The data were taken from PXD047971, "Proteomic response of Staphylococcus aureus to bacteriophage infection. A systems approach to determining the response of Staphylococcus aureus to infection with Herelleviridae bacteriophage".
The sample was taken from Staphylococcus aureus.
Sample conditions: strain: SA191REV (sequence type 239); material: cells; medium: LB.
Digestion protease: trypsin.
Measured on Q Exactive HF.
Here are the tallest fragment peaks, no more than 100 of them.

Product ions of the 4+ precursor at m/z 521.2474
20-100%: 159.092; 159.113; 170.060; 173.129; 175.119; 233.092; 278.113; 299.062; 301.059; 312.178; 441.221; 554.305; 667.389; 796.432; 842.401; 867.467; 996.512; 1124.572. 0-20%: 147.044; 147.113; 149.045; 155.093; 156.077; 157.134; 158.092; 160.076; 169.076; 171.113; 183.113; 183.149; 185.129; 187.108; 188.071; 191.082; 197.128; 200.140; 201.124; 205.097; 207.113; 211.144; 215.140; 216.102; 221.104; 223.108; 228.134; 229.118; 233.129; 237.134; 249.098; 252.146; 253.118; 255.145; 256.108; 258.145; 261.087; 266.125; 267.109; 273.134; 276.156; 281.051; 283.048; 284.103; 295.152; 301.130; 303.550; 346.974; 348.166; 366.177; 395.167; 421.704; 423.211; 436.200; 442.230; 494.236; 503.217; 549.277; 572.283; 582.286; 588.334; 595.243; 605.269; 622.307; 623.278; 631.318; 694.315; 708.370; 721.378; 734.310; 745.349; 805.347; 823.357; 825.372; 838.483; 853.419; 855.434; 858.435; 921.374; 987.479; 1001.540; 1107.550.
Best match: YNWEEVHQEAEILEHR
Confidence: firm, 99%
Molecular formula: C92H132N26O30; Precursor error: +0.1 ppm; Explained intensity: 48%; Cleavages seen: 11 of 15; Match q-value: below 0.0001; Neutral mass: 2080.960 Da; Stretches of unproven order: Y1-N2, W3-V6
Peaks accounted for:
ion	m/z
y1+ +R	175.119
y2+ +H	312.178
y3+ +E	441.221
y4+ +L	554.305
y5+ +I	667.389
y6+ +E	796.432
y7+ +A	867.467
y8+ +E	996.512
y9+ +Q	1124.572
y10++ +H	631.318
b2+ +YN	278.113
y1-NH3+	158.092
y2-NH3+	295.152
y3-H2O+	423.211
y9-NH3+	1107.550
y10-H2O++	622.307
b2-NH3+	261.087
a3+	436.200
int EV-CO	201.124
int EV	229.118
int VH	237.134
int EH-H2O	249.098
int HQ	266.125
int EH	267.109
int NW-CO	273.134
int NW	301.130
int EVH-H2O	348.166
int EVH	366.177
int HQE	395.167
int EVHQ	494.236
immonium W	159.092